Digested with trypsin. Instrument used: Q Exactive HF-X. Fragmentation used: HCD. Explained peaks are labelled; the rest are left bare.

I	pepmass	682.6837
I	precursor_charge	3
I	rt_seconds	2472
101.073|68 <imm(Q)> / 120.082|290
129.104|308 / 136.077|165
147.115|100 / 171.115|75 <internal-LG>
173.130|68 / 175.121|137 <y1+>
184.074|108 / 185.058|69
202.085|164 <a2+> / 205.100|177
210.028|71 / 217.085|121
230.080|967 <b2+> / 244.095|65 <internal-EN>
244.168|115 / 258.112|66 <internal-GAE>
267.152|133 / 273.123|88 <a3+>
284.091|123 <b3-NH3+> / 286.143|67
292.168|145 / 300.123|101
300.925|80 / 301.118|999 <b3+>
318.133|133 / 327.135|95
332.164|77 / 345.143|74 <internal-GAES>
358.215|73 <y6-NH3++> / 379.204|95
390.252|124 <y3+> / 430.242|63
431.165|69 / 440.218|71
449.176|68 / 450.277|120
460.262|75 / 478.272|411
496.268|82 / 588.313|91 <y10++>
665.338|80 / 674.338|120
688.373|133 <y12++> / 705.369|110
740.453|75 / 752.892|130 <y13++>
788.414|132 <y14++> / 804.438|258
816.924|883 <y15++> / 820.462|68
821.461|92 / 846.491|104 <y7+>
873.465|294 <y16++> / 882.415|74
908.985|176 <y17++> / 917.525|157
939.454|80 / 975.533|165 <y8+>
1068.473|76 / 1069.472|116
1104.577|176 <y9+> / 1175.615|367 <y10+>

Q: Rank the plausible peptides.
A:
1. NDALGAESIAEENQTLSKR (99%)
Probable co-eluting peptide: TDTMIVM(ox)TVNPK (2+, m/z 683.35): y1+ 147.12, b2+ 217.09, y2+ 244.17, b3+ 318.13, b4+ 449.18, y6+ 705.37, y7+ 804.44, y8+ 917.53